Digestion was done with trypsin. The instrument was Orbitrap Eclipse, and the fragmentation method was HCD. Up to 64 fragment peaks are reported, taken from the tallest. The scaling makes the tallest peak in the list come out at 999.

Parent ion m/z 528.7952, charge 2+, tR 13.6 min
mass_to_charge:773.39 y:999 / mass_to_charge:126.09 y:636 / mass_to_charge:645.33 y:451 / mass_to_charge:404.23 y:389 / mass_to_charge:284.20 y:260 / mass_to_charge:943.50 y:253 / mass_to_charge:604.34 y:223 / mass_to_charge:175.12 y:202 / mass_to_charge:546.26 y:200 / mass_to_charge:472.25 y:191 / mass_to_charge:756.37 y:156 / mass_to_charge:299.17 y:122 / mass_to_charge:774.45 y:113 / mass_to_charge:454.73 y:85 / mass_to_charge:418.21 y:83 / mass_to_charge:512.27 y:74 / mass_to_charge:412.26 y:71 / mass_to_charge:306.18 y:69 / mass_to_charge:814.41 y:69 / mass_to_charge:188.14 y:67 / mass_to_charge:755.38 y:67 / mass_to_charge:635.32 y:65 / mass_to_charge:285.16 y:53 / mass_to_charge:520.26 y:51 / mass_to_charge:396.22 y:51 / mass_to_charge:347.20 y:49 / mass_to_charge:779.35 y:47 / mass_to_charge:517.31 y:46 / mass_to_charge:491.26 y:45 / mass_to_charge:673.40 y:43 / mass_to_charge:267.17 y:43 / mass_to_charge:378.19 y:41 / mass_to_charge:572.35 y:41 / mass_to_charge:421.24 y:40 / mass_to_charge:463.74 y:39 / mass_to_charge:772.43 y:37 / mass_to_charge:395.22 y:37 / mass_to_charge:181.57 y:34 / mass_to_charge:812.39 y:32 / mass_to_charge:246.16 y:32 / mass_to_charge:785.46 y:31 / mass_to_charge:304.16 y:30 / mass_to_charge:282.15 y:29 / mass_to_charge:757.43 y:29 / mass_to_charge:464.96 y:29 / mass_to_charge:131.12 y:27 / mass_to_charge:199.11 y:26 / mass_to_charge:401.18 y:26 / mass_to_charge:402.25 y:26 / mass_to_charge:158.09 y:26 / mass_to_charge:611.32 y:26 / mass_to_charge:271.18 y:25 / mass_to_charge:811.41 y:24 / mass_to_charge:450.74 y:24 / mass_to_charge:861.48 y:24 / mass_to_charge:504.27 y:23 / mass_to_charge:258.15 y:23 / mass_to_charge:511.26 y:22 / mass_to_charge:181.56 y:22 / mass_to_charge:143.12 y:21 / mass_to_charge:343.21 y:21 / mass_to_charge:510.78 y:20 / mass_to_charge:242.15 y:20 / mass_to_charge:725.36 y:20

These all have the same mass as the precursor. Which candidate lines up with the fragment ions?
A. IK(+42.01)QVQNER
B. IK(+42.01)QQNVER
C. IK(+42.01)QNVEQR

Answer: A

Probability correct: 0.99
Fragment assignments:
126.09: imm K(ac)-NH3
143.12: imm K(ac)
158.09: y1-NH3+
175.12: y1+
267.17: b2-NH3+
271.18: internal K(+42.01)Q-CO
284.20: b2+
299.17: internal K(+42.01)Q
304.16: y2+
378.19: y6-H2O++
401.18: y3-NH3+
412.26: b3+
418.21: y3+
463.74: y7-NH3++
472.25: y7++
546.26: y4+
645.33: y5+
755.38: y6-H2O+
756.37: y6-NH3+
773.39: y6+
943.50: y7+